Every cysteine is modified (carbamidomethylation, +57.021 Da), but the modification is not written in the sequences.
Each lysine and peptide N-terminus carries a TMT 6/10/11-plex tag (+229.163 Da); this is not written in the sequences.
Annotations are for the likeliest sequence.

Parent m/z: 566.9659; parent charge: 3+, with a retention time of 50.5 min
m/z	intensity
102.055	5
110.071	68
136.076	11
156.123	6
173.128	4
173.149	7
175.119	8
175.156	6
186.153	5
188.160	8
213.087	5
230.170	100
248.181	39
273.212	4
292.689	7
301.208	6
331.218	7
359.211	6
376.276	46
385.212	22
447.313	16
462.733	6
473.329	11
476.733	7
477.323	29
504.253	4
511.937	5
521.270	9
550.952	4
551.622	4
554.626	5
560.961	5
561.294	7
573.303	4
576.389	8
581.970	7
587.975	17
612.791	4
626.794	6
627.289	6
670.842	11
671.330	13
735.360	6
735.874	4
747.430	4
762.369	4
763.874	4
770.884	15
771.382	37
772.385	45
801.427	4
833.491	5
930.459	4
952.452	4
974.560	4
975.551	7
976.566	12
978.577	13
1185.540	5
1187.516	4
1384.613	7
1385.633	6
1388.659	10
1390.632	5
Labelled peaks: tag ion 230.170; immonium H 110.071; y1 376.276; y2 447.313; immonium Y 136.076; y11²⁺ 670.842; a1 331.218; y6-NH3²⁺ 476.733; y3²⁺ 292.689; p-NH3³⁺ 561.294; b10²⁺ 626.794; b1 359.211; immonium E 102.055; p-H2O³⁺ 560.961; b8 952.452; b7 801.427; y4 747.430
Ranked matches:
  EGGGSLAEYHAK and a sodium ion in place of a proton (+21.982 Da), position not fixed by the fragments, 90%
Protein match: Apolipoprotein A-I (APOA1, P15497)
Position in protein: 206-217
Species: Bos taurus
Neutral mass: 1697.876 Da

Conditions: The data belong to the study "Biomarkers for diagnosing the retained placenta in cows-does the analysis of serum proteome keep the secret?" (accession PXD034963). This sample is of Bos taurus origin. Experimental condition: material: serum; time: 12-24 h after calving; mixed groups: retained placenta and physiologic puerperium samples plus pooled internal standard. Proteolysis: trypsin. Mass spectrometer: Q Exactive.